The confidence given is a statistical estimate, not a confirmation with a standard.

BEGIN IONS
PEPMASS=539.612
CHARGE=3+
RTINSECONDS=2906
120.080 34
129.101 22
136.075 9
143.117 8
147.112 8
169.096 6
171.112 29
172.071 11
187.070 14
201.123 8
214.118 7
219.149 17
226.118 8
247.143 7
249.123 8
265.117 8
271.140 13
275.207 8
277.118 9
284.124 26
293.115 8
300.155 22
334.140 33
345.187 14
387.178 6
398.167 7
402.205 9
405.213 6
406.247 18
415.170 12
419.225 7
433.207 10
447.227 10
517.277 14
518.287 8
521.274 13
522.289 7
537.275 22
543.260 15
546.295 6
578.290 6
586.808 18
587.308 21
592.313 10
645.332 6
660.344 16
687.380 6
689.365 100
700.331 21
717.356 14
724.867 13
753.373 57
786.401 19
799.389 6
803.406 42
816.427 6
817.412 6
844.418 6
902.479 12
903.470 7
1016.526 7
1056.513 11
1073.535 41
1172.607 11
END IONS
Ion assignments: 147.112: y1 +K; 1016.526: y9; 1172.607: y10 +R; 586.808: y10++; 660.344: y11++ +F; 402.205: b7++; 700.331: b12++; 129.101: y1-H2O; 201.123: y2-NH3; 578.290: y10-NH3++; 120.080: imm F; 587.308: y10++ iso1
Peptide call: [Acetyl]-SPAFRAMDVEPRAK
Probability: 90%
Modified residues: acetylation on the N-terminus; Elemental formula: C70H113N21O21S; Theoretical neutral mass: 1615.8141 Da; Intensity explained: 19%; Cleavages seen: 6 of 13; Protein: Inositol hexakisphosphate kinase 2 (IP6K2, Q9UHH9); Position in protein: 2-15; Organism: Homo sapiens; Observed mass: 1615.814 Da; Residues the ladder does not order: S1-A3, A6-M7, D8-R12

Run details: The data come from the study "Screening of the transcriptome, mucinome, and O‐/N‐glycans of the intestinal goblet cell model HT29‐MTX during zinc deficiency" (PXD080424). The sample analysed here came from Homo sapiens. The study asks how zinc deficiency changes the secreted mucin O-glycoproteome (mucinome) of the human goblet cell model HT29-MTX. Cells were grown under zinc deficient, zinc adequate and control conditions in biological triplicates, and mucins in the culture supernatant (plus one cell lysate) were enriched and analysed by glycoproteomics. Cleaved with trypsin. Fragmentation was carried out by HCD, with Orbitrap Eclipse as the instrument.